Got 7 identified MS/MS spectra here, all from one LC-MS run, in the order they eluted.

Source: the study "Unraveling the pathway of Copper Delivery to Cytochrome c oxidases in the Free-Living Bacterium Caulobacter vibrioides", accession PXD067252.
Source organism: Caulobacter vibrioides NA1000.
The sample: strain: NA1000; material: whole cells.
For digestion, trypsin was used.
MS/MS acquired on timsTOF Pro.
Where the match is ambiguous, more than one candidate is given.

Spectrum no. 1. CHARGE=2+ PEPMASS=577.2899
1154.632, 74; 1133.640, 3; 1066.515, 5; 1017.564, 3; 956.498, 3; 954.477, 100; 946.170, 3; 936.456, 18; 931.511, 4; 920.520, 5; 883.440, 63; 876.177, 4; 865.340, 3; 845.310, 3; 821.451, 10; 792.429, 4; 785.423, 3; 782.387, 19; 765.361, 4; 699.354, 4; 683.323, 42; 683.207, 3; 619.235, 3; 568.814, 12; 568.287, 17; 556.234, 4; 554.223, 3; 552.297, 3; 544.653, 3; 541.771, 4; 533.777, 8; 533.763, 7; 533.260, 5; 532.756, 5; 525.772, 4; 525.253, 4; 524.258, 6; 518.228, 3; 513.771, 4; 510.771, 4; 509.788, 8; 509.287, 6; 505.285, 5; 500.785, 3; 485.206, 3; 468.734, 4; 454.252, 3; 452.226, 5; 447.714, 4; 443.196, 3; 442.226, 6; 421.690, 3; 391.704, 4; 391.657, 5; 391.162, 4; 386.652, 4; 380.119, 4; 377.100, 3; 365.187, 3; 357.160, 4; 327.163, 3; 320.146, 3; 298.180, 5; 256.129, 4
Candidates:
1. AQATVDNAHAR	99%
Matched intensity: 47%
Labelled peaks: 954.477 y9; 883.440 y8; 683.323 y6; 782.387 y7; 936.456 y9-H2O; 442.226 y8 2+; 533.260 y10-NH3 2+; 391.704 y7 2+; 468.734 y9-H2O 2+; 765.361 y7-NH3; 541.771 y10 2+; 454.252 y4

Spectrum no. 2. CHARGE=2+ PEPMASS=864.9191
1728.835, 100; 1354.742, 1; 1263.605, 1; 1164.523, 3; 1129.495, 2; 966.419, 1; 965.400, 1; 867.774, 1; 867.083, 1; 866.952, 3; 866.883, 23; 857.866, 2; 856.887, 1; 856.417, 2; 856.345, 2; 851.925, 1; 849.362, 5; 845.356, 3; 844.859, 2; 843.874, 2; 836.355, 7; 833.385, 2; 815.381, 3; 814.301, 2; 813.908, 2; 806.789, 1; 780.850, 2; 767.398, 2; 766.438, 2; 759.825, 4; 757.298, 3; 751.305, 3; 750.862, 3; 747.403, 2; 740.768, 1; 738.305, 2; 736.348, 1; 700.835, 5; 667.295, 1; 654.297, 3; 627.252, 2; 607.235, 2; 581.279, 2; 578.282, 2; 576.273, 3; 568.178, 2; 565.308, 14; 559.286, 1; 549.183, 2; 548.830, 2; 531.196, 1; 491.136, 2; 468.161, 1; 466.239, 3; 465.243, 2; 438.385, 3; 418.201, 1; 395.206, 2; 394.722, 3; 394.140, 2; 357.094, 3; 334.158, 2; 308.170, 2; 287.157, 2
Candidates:
1. VASAHVSLMQESADQR	90%
Matched intensity: 52%
Labelled peaks: 1728.835 prec; 565.308 b6; 700.835 y12 2+; 1164.523 y10; 466.239 b5; 576.273 y5; 815.381 y15 2+; 856.417 prec-NH3 2+; 833.385 y7; 747.403 b8-H2O; 736.348 y13 2+; 1263.605 y11; 418.201 y3

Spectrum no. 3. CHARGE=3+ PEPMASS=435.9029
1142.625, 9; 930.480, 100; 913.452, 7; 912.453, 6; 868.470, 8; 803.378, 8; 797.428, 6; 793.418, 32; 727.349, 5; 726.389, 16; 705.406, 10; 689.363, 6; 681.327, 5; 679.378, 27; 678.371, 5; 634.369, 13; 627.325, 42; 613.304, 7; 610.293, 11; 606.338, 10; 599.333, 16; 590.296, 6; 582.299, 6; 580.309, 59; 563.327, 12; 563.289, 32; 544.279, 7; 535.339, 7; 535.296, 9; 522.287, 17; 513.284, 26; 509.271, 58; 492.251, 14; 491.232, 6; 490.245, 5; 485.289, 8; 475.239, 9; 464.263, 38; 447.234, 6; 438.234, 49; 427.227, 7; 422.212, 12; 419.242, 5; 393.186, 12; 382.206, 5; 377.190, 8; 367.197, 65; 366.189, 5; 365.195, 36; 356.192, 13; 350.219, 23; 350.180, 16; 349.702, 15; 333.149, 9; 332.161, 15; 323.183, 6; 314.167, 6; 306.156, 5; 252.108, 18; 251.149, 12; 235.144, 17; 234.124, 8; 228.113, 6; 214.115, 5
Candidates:
1. YVIHNVAAAYGK	99%
Matched intensity: 74%
Labelled peaks: 930.480 y9; 367.197 y3; 580.309 y6; 509.271 y5; 438.234 y4; 627.325 b5; 464.263 internal-VIHN; 365.195 internal-IHN; 793.418 y8; 563.289 y6-NH3; 679.378 y7; 513.284 b4; 350.219 internal-VIH; 252.108 internal-HN; 235.144 a2; 522.287 y10 2+; 599.333 a5; 726.389 b6; 492.251 y5-NH3; 356.192 internal-NVAA; 251.149 internal-IH; 422.212 internal-HNVA; 610.293 b5-NH3; 1142.625 y11; 485.289 a4; 868.470 b8; 913.452 y9-NH3; 797.428 b7; 314.167 b5 2+

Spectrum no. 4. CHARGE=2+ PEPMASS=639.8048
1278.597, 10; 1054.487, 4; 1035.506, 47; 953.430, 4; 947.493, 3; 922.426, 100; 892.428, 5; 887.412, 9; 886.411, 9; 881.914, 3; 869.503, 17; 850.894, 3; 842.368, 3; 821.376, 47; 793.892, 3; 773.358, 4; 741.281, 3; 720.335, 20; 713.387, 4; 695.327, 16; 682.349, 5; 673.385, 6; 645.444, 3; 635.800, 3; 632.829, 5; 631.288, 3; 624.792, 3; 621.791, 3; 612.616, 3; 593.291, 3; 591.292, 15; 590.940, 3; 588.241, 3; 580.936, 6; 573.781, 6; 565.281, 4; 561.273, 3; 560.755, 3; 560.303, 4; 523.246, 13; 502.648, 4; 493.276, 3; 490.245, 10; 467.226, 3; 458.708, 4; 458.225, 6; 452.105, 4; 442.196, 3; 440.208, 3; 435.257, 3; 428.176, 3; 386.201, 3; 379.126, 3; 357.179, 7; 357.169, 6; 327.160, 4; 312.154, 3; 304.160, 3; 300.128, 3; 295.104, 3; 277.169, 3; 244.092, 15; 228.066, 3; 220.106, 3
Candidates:
1. DQITTETWER	99%
Matched intensity: 56%
Labelled peaks: 922.426 y7; 1035.506 y8; 821.376 y6; 720.335 y5; 591.292 y4; 244.092 b2; 490.245 y3; 1278.597 prec; 357.179 b3; 458.225 b4; 573.781 y9-NH3 2+; 440.208 b4-H2O; 304.160 y2; 631.288 prec-NH3 2+

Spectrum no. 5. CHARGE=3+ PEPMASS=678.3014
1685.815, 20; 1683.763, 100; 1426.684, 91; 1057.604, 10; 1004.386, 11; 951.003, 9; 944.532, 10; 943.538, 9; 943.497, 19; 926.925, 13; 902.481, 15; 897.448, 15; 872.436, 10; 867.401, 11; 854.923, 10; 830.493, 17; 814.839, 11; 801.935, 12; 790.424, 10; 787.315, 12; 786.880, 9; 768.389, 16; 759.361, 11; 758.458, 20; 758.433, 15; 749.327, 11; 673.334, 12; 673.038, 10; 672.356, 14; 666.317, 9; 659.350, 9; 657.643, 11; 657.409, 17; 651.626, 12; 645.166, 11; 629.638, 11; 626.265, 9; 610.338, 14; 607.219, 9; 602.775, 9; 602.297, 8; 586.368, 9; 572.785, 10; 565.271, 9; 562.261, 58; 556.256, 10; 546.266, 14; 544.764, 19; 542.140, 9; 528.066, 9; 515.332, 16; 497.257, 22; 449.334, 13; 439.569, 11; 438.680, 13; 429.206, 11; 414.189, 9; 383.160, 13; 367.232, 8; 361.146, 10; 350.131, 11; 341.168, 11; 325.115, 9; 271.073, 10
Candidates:
1. YGEPC(+57.02)PDAM(+15.99)VESALNHAR	90%
Matched intensity: 27%
Labelled peaks: 1683.763 y15; 1426.684 y13; 497.257 y4; 897.448 y8; 610.338 y5; 350.131 b3; 607.219 b5

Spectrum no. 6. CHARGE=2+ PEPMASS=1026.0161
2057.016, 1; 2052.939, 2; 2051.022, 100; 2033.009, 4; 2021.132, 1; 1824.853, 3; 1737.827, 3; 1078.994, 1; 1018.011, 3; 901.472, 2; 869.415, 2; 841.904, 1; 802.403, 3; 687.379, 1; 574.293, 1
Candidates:
1. ILSGPGMEDLHVDLAAAEGR	90%
Matched intensity: 89%
Labelled peaks: 2051.022 prec; 1737.827 y17; 802.403 y8; 1824.853 y18; 901.472 y9; 869.415 y17 2+; 687.379 y7; 574.293 y6

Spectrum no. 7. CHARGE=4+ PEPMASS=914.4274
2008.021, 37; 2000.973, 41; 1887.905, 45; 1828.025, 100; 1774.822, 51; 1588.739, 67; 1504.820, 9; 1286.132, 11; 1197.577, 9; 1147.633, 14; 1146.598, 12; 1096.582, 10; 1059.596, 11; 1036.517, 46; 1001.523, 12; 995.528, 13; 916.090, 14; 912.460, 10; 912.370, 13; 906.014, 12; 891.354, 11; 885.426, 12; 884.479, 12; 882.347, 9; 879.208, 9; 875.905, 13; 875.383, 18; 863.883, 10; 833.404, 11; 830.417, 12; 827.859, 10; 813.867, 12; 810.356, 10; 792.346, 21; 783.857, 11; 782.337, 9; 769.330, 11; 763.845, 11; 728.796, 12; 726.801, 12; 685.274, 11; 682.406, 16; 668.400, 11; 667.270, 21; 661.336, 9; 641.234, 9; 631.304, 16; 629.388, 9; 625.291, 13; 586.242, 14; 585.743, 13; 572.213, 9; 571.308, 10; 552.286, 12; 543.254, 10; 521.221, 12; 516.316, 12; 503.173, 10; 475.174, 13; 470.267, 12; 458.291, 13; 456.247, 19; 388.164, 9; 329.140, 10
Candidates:
1. VDEHTEAEEEAETLALLADPSHM(+15.99)QM(+15.99)SELELVR	90%
Matched intensity: 37%
Labelled peaks: 1588.739 y13; 1774.822 y15; 1036.517 y18 2+; 1887.905 y16; 2000.973 y17; 2008.021 y18-CH4SO; 792.346 b14 2+; 875.383 b16-H2O 2+; 625.291 y10-H2O 2+; 516.316 y4; 726.801 b13-H2O 2+; 685.274 b12 2+; 827.859 b15 2+; 782.337 b7